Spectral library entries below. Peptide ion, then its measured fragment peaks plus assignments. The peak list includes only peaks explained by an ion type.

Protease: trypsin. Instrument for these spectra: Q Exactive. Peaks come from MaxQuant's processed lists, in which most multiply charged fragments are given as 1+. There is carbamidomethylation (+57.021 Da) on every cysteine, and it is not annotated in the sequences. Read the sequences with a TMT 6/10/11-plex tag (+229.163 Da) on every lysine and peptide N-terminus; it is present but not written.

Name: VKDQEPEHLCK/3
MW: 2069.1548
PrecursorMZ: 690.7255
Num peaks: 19
230.170 100 whole tag
301.244 6 a1
329.239 7 b1
364.162 7 int. PEH
376.276 35 y1
536.307 57 y2
649.391 38 y3
786.449 29 y4
801.523 75 b3
929.582 18 b4
1012.544 27 y6
1030.629 35 a5
1058.625 50 b5
1155.673 10 b6
1256.723 17 a7
1284.719 34 b7
1393.783 19 a8
1421.778 23 b8
2070.159 19 parent
Certainty: 99%

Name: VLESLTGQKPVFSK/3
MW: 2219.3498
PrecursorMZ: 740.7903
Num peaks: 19
120.081 22 imm(F)
230.170 100 whole tag
301.243 10 a1
329.238 16 b1
376.275 43 y1
442.322 7 b2
463.307 8 y2
543.369 2 a3
571.365 8 b3
610.375 7 y3
658.394 6 b4
771.479 3 b5
806.497 18 y5
946.568 3 y13²⁺
1057.606 3 b8
1163.753 2 y6
1386.867 2 a9
1414.864 5 b9
2220.358 15 parent
Certainty: 99%

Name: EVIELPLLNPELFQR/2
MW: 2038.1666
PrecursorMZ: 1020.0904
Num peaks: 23
120.081 19 imm(F)
158.093 6 y1-NH3
175.119 25 y1
230.170 100 whole tag
325.186 5 int. LNP
331.218 17 a1
340.187 5 int. ELP
359.213 49 b1
430.287 11 a2
458.281 38 b2
543.371 6 a3
563.330 11 y4
571.366 21 b3
672.413 8 a4
700.408 49 b4
789.425 8 y6
813.492 22 b5
903.467 4 y7
1023.628 4 b7
1226.689 26 y10
1339.772 7 y11
1468.814 7 y12
1581.896 7 y13
Certainty: 99%

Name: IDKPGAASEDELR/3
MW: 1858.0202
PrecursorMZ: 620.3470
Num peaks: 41
155.082 3 int. PG
158.093 12 y1-NH3
175.119 40 y1
217.082 2 int. SE
226.119 3 int. PGA
230.170 100 whole tag
245.077 4 int. ED
271.176 7 y2-NH3
288.203 48 y2
315.259 11 a1
343.254 9 b1
399.235 3 y3-H2O
417.246 28 y3
455.318 3 int. KP
458.281 47 b2
473.293 3 int. DK
515.246 2 y4-NH3
532.273 8 y4
748.347 4 y6
787.544 5 a3
815.539 12 b3
819.383 5 y7
890.423 3 y8
947.443 8 y9
969.613 8 b5
1012.657 10 a6
1040.651 14 b6
1044.496 33 y10
1083.693 5 a7
1111.688 12 b7
1170.732 4 a8
1180.711 4 b8-H2O
1198.720 7 b8
1299.768 3 a9
1327.763 7 b9
1401.754 29 y11
1442.790 48 b10
1516.781 6 y12
1543.840 6 a11
1571.832 13 b11
1859.026 49 parent
Certainty: 99%

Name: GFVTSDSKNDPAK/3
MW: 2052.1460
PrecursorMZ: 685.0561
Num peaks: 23
120.081 8 imm(F)
230.170 100 whole tag
259.197 2 a1
287.191 13 b1
376.275 32 y1
406.265 11 a2
434.260 19 b2
447.312 5 y2
505.333 5 a3
533.328 12 b3
544.365 100 y3
565.849 2 y6²⁺
634.377 5 b4
674.366 17 int. DSKN
703.399 2 b5-H2O
746.395 3 b10-H2O²⁺
773.433 2 y5
836.434 24 b6
1217.724 19 y7
1394.765 8 b9
1509.793 69 b10
1520.833 3 y10
1677.880 2 b12
Certainty: 99%

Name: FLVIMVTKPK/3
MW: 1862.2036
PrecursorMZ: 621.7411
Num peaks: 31
120.081 23 imm(F)
185.165 6 int. LV-CO
213.160 8 int. LV
230.170 100 whole tag
245.132 3 int. IM
344.199 3 int. VIM
349.244 17 a1
376.276 21 y1
377.239 38 b1
455.318 5 y2-H2O
459.313 5 int. TK
462.328 7 a2
473.329 74 y2
490.323 39 b2
561.397 6 a3
589.391 42 b3
689.423 3 int. MVTK
702.476 28 b4
830.587 6 y3
833.516 17 b5
931.634 17 y4
932.583 8 b6
1015.619 4 b7-H2O
1030.703 11 y5
1033.631 3 b7
1161.743 15 y6
1274.828 13 y7
1362.895 3 a8
1373.892 7 y8
1390.889 4 b8
1486.983 2 y9
Certainty: 99%